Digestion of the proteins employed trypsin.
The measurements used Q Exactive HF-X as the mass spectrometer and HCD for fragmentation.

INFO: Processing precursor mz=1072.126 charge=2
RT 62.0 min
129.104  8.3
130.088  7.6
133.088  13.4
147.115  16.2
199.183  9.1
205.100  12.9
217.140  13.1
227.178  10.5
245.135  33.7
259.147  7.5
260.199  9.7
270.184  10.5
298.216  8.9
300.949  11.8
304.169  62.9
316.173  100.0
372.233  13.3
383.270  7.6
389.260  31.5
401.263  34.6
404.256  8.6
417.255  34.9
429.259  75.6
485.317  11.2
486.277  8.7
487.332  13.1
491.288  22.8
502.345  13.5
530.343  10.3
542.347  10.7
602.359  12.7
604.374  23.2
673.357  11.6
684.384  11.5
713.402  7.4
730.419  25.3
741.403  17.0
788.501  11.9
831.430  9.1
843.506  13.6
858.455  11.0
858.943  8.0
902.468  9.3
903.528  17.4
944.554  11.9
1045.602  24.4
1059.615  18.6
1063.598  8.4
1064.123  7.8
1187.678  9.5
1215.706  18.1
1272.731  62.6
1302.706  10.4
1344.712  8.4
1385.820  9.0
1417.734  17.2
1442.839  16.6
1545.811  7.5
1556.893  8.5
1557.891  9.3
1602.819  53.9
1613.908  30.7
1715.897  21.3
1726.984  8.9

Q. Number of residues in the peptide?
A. Length: 21 residues.

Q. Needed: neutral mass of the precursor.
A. Using (m/z − 1.00728) × 2, the mass is 2142.237 Da.

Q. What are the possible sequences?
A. FGVILGNGIGGLTTIQDQVIK
P(correct): 99%

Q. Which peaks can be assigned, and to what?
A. 147.115: y(1); 260.199: y(2); 487.332: y(4); 602.359: y(5); 730.419: y(6); 843.506: y(7); 944.554: y(8); 1045.602: y(9); 1215.706: y(11); 1272.731: y(12); 1385.820: y(13); 1442.839: y(14); 1556.893: y(15); 1613.908: y(16); 1726.984: y(17); 205.100: b(2); 304.169: b(3); 417.255: b(4); 530.343: b(5); 129.104: y(1)-H2O; 130.088: y(1)-NH3; 684.384: b(7)-NH3; 741.403: b(8)-NH3; 389.260: a(4); 502.345: a(5); 270.184: int GVI; 383.270: int GVIL; 1557.891: y(15) isotope
Another precursor seems to contribute: IMAIIGQDDQGVDALLSSAVK (2+), giving 245.135: b(2); 316.173: b(3); 404.256: y(4); 429.259: b(4); 491.288: y(5); 542.347: b(5); 604.374: y(6); 788.501: y(8); 903.528: y(9); 1059.615: y(11); 1187.678: y(12); 1302.706: y(13); 1417.734: y(14); 1602.819: y(16); 1715.897: y(17)